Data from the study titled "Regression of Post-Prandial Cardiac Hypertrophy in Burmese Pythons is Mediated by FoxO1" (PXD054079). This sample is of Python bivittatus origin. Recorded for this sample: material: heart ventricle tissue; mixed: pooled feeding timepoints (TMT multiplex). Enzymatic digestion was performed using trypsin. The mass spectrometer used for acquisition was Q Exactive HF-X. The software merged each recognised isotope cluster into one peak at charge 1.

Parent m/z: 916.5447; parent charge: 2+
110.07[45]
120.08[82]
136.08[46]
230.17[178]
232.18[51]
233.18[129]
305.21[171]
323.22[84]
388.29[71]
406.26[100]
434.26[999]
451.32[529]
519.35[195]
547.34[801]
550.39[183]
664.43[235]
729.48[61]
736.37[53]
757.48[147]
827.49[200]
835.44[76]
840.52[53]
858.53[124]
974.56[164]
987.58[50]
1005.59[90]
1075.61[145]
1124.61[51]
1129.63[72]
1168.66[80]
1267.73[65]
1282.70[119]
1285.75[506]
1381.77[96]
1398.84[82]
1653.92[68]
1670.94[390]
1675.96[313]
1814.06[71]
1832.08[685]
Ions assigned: 120.08 imm. F; 136.08 imm. Y; 305.21 cleaved tag; 406.26 a1; 434.26 b1; 451.32 y1; 519.35 a2; 547.34 b2; 550.39 y2; 664.43 y3; 729.48 a4; 736.37 int(PLTFYN); 757.48 b4; 827.49 y4; 840.52 b5-18; 858.53 b5; 974.56 y5; 987.58 b6-18; 1005.59 b6; 1075.61 y6; 1168.66 b7; 1267.73 y8-18; 1282.70 b8; 1285.75 y8; 1381.77 b9; 1398.84 y9; 1832.08 p
Best hit: (+304.21)-EIPLTFYNVK(+304.21)
ID confidence: secure
Alternative assignments: n/a
Modifications: a TMTpro tag on the N-terminus and a TMTpro tag on K10
Chemical formula: C75[13C]14H140N14[15N]4O22
Monoisotopic mass: 1831.0741 Da
Share of listed intensity explained: 79%
Backbone bonds with an ion: 8 of 9
Source protein: Periostin (POSTN, A0A9F2WF84)
Protein positions: 665-674
Taxon: Python bivittatus
Neutral mass: 1831.075 Da
Order not shown by the fragments: P3-L4